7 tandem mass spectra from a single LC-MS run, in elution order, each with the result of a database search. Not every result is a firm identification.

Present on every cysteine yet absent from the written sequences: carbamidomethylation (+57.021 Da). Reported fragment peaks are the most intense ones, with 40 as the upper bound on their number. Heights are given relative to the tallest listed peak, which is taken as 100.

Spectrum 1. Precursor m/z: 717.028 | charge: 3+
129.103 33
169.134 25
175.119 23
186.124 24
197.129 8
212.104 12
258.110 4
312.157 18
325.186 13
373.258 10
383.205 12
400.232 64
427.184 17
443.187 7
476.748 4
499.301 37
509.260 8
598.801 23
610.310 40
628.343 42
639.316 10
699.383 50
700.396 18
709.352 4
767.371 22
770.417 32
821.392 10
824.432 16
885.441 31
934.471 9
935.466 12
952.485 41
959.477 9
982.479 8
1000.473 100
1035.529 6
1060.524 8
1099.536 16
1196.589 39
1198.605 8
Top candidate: GKPNIGQEQPVDDAAEVPQR picked at isotope +1 (90%)
Formula: C90H146N28O33
Calculated mass: 2147.0607 Da
Share of listed intensity explained: 79%
Species: Homo sapiens
Ions assigned:
- 175.119: y1
- 400.232: y3
- 499.301: y4
- 628.343: y5
- 699.383: y6
- 770.417: y7
- 885.441: y8
- 1000.473: y9
- 1099.536: y10
- 1196.589: y11
- 598.801: y11(2+)
- 186.124: b2
- 824.432: b8
- 952.485: b9
- 476.748: b9(2+)
- 383.205: y3-17
- 934.471: b9-18
- 935.466: b9-17
- 169.134: int(PV-28)
- 197.129: int(PV)
- 212.104: int(PN)
- 258.110: int(QE)
- 312.157: int(PVD)
- 325.186: int(PNI)
- 427.184: int(PVDD)
- 443.187: int(GQEQ)
- 639.316: int(PNIGQE)

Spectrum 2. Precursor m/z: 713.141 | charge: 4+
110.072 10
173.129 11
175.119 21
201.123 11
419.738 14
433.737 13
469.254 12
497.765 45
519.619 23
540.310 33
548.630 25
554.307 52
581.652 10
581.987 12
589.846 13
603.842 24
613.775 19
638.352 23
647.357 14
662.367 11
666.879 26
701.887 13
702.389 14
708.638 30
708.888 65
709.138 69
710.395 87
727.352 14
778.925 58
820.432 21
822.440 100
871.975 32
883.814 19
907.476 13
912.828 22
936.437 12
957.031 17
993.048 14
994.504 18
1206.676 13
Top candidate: LSSWRVHAGLVSHSAVRPHQGALVER (90%)
Formula: C125H201N43O34
Calculated mass: 2848.5321 Da
Share of listed intensity explained: 83%
Species: Homo sapiens
Ions assigned:
- 175.119: y1
- 666.879: y12(2+)
- 710.395: y13(2+)
- 778.925: y14(2+)
- 519.619: y14(3+)
- 822.440: y15(2+)
- 548.630: y15(3+)
- 871.975: y16(2+)
- 581.652: y16(3+)
- 957.031: y18(2+)
- 638.352: y18(3+)
- 883.814: y24(3+)
- 912.828: y25(3+)
- 201.123: b2
- 433.737: b7(2+)
- 469.254: b8(2+)
- 497.765: b9(2+)
- 554.307: b10(2+)
- 1206.676: b11
- 603.842: b11(2+)
- 647.357: b12(2+)
- 701.887: y13-17(2+)
- 173.129: a2
- 708.638: parent-18(4+)
- 708.888: parent-17(4+)
- 110.072: H immonium
- 581.987: y16(3+) iso1
- 702.389: y13-17(2+) iso1
- 709.138: parent-17(4+) iso1

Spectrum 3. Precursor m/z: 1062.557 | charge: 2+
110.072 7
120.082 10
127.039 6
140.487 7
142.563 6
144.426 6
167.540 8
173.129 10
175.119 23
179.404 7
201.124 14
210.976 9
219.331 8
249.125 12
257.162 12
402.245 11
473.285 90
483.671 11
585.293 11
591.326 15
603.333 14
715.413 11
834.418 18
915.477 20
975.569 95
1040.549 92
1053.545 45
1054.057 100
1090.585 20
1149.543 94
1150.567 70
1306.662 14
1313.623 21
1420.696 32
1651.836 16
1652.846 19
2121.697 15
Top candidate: TVSFRINSEDFLLEAQVR (99%)
Formula: C94H150N26O30
Calculated mass: 2123.1011 Da
Share of listed intensity explained: 66%
Species: Homo sapiens
Ions assigned:
- 175.119: y1
- 402.245: y3
- 473.285: y4
- 715.413: y6
- 975.569: y8
- 1090.585: y9
- 1306.662: y11
- 1420.696: y12
- 201.124: b2
- 591.326: b5
- 1149.543: b10
- 1651.836: b14
- 257.162: y2-17
- 585.293: y5-17
- 173.129: a2
- 1053.545: parent-18(2+)
- 1054.057: parent-17(2+)
- 120.082: F immonium
- 1652.846: b14 iso1

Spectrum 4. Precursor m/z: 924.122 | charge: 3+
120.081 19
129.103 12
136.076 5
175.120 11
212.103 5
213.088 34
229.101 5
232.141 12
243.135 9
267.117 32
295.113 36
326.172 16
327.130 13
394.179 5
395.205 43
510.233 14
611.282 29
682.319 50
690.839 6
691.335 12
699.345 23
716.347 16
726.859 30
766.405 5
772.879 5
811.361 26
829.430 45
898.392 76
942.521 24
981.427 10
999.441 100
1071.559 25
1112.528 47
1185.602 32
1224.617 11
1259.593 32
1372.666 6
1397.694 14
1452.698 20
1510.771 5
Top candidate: KLSEEEILENPDLFLTSEATDYGR picked at isotope +1 (90%)
Formula: C121H189N29O45
Calculated mass: 2768.3392 Da
Share of listed intensity explained: 83%
Species: Homo sapiens
Ions assigned:
- 175.120: y1
- 232.141: y2
- 395.205: y3
- 510.233: y4
- 611.282: y5
- 682.319: y6
- 811.361: y7
- 898.392: y8
- 999.441: y9
- 1112.528: y10
- 1259.593: y11
- 1372.666: y12
- 716.347: b6
- 829.430: b7
- 942.521: b8
- 1071.559: b9
- 1185.602: b10
- 1397.694: b12
- 699.345: b12(2+)
- 1510.771: b13
- 981.427: y9-18
- 690.839: b12-17(2+)
- 212.103: int(NP)
- 213.088: int(PD)
- 243.135: int(EI)
- 326.172: int(PDL)
- 327.130: int(NPD)
- 120.081: F immonium
- 136.076: Y immonium
- 691.335: b12-17(2+) iso1

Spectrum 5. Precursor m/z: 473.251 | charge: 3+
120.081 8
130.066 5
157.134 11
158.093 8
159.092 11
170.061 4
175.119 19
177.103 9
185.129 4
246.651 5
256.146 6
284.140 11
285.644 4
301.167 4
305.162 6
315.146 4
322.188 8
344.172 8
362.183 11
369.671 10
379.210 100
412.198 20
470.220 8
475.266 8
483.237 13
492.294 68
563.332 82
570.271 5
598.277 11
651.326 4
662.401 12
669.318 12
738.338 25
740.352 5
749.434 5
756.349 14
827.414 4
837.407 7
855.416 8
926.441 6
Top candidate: WPWQASVALGFR (98%)
Formula: C69H96N18O15
Calculated mass: 1416.7303 Da
Share of listed intensity explained: 89%
Species: Homo sapiens
Ions assigned:
- 175.119: y1
- 322.188: y2
- 379.210: y3
- 492.294: y4
- 246.651: y4(2+)
- 563.332: y5
- 662.401: y6
- 749.434: y7
- 284.140: b2
- 470.220: b3
- 598.277: b4
- 669.318: b5
- 756.349: b6
- 855.416: b7
- 158.093: y1-17
- 305.162: y2-17
- 362.183: y3-17
- 475.266: y4-17
- 738.338: b6-18
- 837.407: b7-18
- 256.146: a2
- 157.134: int(AL-28)
- 185.129: int(AL)
- 315.146: int(WQ)
- 412.198: int(PWQ)
- 483.237: int(PWQA)
- 570.271: int(PWQAS)
- 120.081: F immonium
- 159.092: W immonium

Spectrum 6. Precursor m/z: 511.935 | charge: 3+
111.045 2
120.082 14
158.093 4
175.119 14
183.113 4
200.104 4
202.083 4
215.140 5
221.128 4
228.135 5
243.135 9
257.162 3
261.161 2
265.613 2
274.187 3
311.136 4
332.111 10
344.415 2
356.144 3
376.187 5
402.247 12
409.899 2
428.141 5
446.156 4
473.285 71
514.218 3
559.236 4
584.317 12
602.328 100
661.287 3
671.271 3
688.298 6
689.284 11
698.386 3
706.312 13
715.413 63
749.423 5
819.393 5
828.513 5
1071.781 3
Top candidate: INSEDFLLEAQVR (99%)
Formula: C67H108N18O23
Calculated mass: 1532.7835 Da
Share of listed intensity explained: 89%
Species: Homo sapiens
Ions assigned:
- 175.119: y1
- 274.187: y2
- 402.247: y3
- 473.285: y4
- 602.328: y5
- 715.413: y6
- 228.135: b2
- 559.236: b5
- 706.312: b6
- 819.393: b7
- 158.093: y1-17
- 257.162: y2-17
- 584.317: y5-18
- 698.386: y6-17
- 688.298: b6-18
- 689.284: b6-17
- 200.104: int(AQ)
- 202.083: int(NS)
- 215.140: int(LE-28)
- 243.135: int(LE)
- 261.161: int(FL)
- 332.111: int(SED)
- 376.187: int(DFL)
- 446.156: int(NSED)
- 120.082: F immonium

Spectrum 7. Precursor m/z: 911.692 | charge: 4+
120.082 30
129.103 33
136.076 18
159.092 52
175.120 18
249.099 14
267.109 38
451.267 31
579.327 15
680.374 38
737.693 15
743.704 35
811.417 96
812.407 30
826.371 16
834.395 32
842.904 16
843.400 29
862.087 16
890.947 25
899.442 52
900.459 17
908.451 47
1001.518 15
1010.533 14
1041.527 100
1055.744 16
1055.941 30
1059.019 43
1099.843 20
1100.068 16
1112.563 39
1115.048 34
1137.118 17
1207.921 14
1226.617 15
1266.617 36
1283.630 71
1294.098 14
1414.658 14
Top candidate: EHSLSKPYQGVGTGSSSLWNLMGNAMVMTQYIR picked at isotope +1 (70%) or EHSLSKPYQGVGTGSSSLWN(deam)LMGNAMVMTQYIR (15%)
Species: Homo sapiens
Ions assigned for the first candidate:
- 175.120: y1
- 451.267: y3
- 579.327: y4
- 680.374: y5
- 811.417: y6
- 1041.527: y8
- 1112.563: y9
- 1414.658: y12
- 267.109: b2
- 1226.617: b11
- 1283.630: b12
- 908.451: b18(2+)
- 1115.048: b21(2+)
- 743.704: b21(3+)
- 812.407: y14-18(2+)
- 249.099: b2-18
- 1266.617: b12-17
- 842.904: b17-18(2+)
- 843.400: b17-17(2+)
- 899.442: b18-18(2+)
- 136.076: Y immonium
- 159.092: W immonium

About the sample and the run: The sample was obtained from Homo sapiens. Protease used: trypsin. The technique used to fragment the peptides was HCD.